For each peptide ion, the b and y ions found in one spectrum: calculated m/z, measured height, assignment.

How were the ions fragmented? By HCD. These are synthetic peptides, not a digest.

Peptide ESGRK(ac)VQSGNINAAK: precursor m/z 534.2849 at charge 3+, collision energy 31
147.113	110	y1
217.082	40	b2
218.150	100	y2
289.187	100	y3
344.193	20	y7²⁺
350.193	40	b6²⁺
387.709	10	y8²⁺
403.230	300	y4
414.222	40	b7²⁺
451.738	10	y9²⁺
516.314	180	y5
600.310	70	b5
630.357	220	y6
687.378	529	y7
692.886	360	y13²⁺
699.378	210	b6
736.402	270	y14²⁺
774.410	999	y8
827.437	60	b7
902.469	220	y9
1001.537	10	y10

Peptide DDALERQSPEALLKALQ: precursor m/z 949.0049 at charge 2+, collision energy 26
147.076	60	y1
260.160	30	y2
302.098	30	b3
331.198	20	y3
415.182	20	b4
443.274	10	y8²⁺
459.293	160	y4
571.260	30	b10²⁺
572.377	60	y5
606.778	260	b11²⁺
663.320	220	b12²⁺
677.396	20	y12²⁺
685.461	10	y6
700.326	30	b6
719.862	140	b13²⁺
756.498	10	y7
783.910	60	b14²⁺
819.428	999	b15²⁺
828.385	40	b7
833.978	180	y15²⁺
875.970	689	b16²⁺
891.491	90	y16²⁺
915.417	160	b8
982.593	20	y9
1141.512	80	b10
1212.549	120	b11
1325.633	180	b12
1438.717	200	b13

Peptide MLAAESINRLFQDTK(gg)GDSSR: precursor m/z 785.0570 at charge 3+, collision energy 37
175.119	250	y1
245.132	559	b2
262.151	50	y2
316.169	300	b3
349.183	619	y3
464.210	60	y4
521.231	180	y5
763.369	120	y6
819.403	100	y13²⁺
864.417	519	y7
875.945	100	y14²⁺
919.461	500	y15²⁺
979.444	170	y8
983.982	290	y16²⁺
1019.501	480	y17²⁺
1046.510	210	b18²⁺
1055.020	999	y18²⁺
1107.503	80	y9
1111.562	150	y19²⁺
1254.571	110	y10
1367.655	70	y11

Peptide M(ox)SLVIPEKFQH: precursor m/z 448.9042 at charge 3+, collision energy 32
156.077	380	y1
235.075	160	b2
280.153	30	y4²⁺
348.159	150	b3
393.201	999	y6²⁺
431.204	190	y3
447.227	70	b4
449.743	160	y7²⁺
499.277	20	y8²⁺
555.819	10	y9²⁺
559.299	210	y4
560.311	100	b5
599.335	10	y10²⁺
688.341	150	y5
785.394	829	y6
786.407	340	b7
898.478	70	y7

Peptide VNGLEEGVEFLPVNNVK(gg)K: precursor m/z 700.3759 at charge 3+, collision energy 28
147.113	40	y1
214.119	70	b2
271.140	70	b3
384.224	20	b4
389.251	70	y2
456.767	450	y7²⁺
488.319	30	y3
513.309	60	y8²⁺
602.362	50	y4
642.309	20	b6
651.364	10	y10²⁺
699.331	40	b7
716.405	160	y5
729.409	10	y12²⁺
793.930	20	y13²⁺
798.399	50	b8
815.473	90	y6
858.452	60	y14²⁺
912.526	999	y7
914.994	10	y15²⁺
927.442	190	b9
943.505	60	y16²⁺
1000.526	30	y17²⁺
1025.610	70	y8
1074.510	130	b10
1172.679	50	y9
1187.594	20	b11
1301.721	40	y10

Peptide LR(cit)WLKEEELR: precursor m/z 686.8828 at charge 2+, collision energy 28
175.119	40	y1
271.176	280	b2
288.203	240	y2
402.217	20	y6²⁺
414.242	30	b6²⁺
457.256	120	b3
546.288	60	y4
551.798	619	y8²⁺
630.341	150	y9²⁺
675.331	240	y5
803.426	340	y6
916.510	340	y7
1085.563	100	b8
1102.589	999	y8

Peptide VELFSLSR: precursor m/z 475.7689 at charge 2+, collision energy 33
175.119	80	y1
229.118	699	b2
262.151	50	y2
305.171	20	y5²⁺
342.202	70	b3
375.235	60	y3
462.267	430	y4
609.336	639	y5
722.420	999	y6
851.462	270	y7

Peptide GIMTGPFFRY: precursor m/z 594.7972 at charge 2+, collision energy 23
171.113	230	b2
182.081	30	y1
302.153	270	b3
338.182	70	y2
365.190	50	y5²⁺
393.700	60	y6²⁺
403.201	320	b4
444.224	120	y7²⁺
460.222	170	b5
485.251	60	y3
504.260	30	b9²⁺
509.744	969	y8²⁺
557.275	20	b6
566.286	10	y9²⁺
632.319	20	y4
704.344	10	b7
729.372	719	y5
786.393	999	y6
851.412	20	b8
887.441	999	y7
1007.513	20	b9
1018.482	509	y8

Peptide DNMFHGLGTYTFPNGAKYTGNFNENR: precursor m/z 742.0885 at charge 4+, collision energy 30
175.119	40	y1
230.077	40	b2
289.162	50	y2
340.162	50	y5²⁺
361.118	10	b3
487.213	10	b9²⁺
527.918	210	y14³⁺
532.247	80	y4
576.941	60	y15³⁺
619.269	60	b11²⁺
645.245	30	b5
679.316	60	y5
685.826	90	y12²⁺
702.266	30	b6
774.370	30	y21³⁺
791.374	999	y14²⁺
793.359	40	y6
815.350	70	b7
850.380	90	y7
864.908	130	y15²⁺
872.372	40	b8
915.432	100	y16²⁺
951.428	110	y8
973.420	70	b9
1114.491	130	y9
1136.483	40	b10
1237.531	60	b11
1242.586	60	y10
1384.599	40	b12

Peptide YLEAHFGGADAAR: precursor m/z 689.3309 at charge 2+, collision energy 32
175.119	110	y1
246.156	20	y2
277.155	270	b2
317.193	260	y3
406.197	160	b3
451.217	460	y9²⁺
477.234	60	b4
486.736	210	y10²⁺
551.257	200	y11²⁺
560.279	80	y6
607.799	160	y12²⁺
614.293	160	b5
617.300	719	y7
761.362	120	b6
764.369	999	y8
901.427	440	y9
972.465	250	y10
1061.469	70	b10
1101.507	260	y11
1132.506	20	b11

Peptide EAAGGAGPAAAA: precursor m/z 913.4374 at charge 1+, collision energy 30
161.092	20	y2
201.087	50	b2
232.129	100	y3
272.124	70	b3
303.166	20	y4
329.146	40	b4
386.167	140	b5
400.219	999	y5
457.241	589	y6
514.226	250	b7
528.278	80	y7
585.299	100	y8
611.278	160	b8
642.321	90	y9
682.315	529	b9
713.358	70	y10
753.353	539	b10
824.390	230	b11